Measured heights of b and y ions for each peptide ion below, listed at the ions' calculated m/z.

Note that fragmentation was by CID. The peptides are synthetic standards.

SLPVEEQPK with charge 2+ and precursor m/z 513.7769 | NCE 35
147.113 <1> (y1)
201.123 <25> (b2)
244.166 <12> (y2)
298.176 <4> (b3)
365.193 <1> (y6^2)
372.224 <7> (y3)
397.245 <5> (b4)
413.719 <1000> (y7^2)
501.267 <8> (y4)
526.287 <2> (b5)
630.309 <14> (y5)
655.330 <9> (b6)
729.378 <7> (y6)
783.388 <27> (b7)
826.430 <132> (y7)
880.441 <2> (b8)

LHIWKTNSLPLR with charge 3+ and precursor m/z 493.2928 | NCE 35
175.119 <61> (y1)
193.132 <9> (y3^2)
249.674 <8> (y4^2)
251.150 <528> (b2)
288.203 <21> (y2)
293.190 <6> (y5^2)
339.708 <13> (b5^2)
350.211 <11> (y6^2)
364.234 <189> (b3)
385.256 <265> (y3)
390.232 <23> (b6^2)
400.735 <30> (y7^2)
447.253 <40> (b7^2)
464.782 <194> (y8^2)
498.340 <35> (y4)
547.311 <43> (b9^2)
550.314 <67> (b4)
557.822 <490> (y9^2)
585.372 <84> (y5)
614.364 <1000> (y10^2)
652.380 <25> (b11^2)
678.409 <33> (b5)
682.893 <51> (y11^2)
699.415 <61> (y6)
779.456 <8> (b6)
800.462 <94> (y7)
893.499 <3> (b7)
928.557 <32> (y8)
980.531 <2> (b8)
1093.615 <1> (b9)
1114.637 <2> (y9)

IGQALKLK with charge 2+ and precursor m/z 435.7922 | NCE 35
147.113 <110> (y1)
171.113 <147> (b2)
251.192 <3> (y4^2)
260.197 <141> (y2)
299.171 <236> (b3)
350.739 <330> (y6^2)
370.208 <236> (b4)
379.250 <1000> (y7^2)
388.292 <182> (y3)
483.293 <157> (b5)
501.376 <367> (y4)
572.413 <719> (y5)
611.388 <82> (b6)
700.472 <250> (y6)
724.472 <284> (b7)
757.493 <597> (y7)

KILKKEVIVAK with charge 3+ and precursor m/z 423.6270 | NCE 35
147.113 <43> (y1)
159.113 <1> (y3^2)
178.139 <1> (b3^2)
215.655 <1> (y4^2)
218.150 <51> (y2)
242.186 <42> (b2)
306.234 <77> (b5^2)
317.218 <36> (y3)
329.710 <2> (y6^2)
355.270 <26> (b3)
370.755 <52> (b6^2)
393.758 <148> (y7^2)
430.302 <48> (y4)
457.805 <58> (y8^2)
476.831 <32> (b8^2)
483.365 <84> (b4)
514.347 <459> (y9^2)
526.366 <44> (b9^2)
529.371 <79> (y5)
561.884 <240> (b10^2)
570.889 <1000> (y10^2)
611.460 <9> (b5)
658.413 <112> (y6)
740.503 <1> (b6)
786.508 <36> (y7)
839.571 <2> (b7)
914.603 <7> (y8)
952.655 <3> (b8)
1027.687 <1> (y9)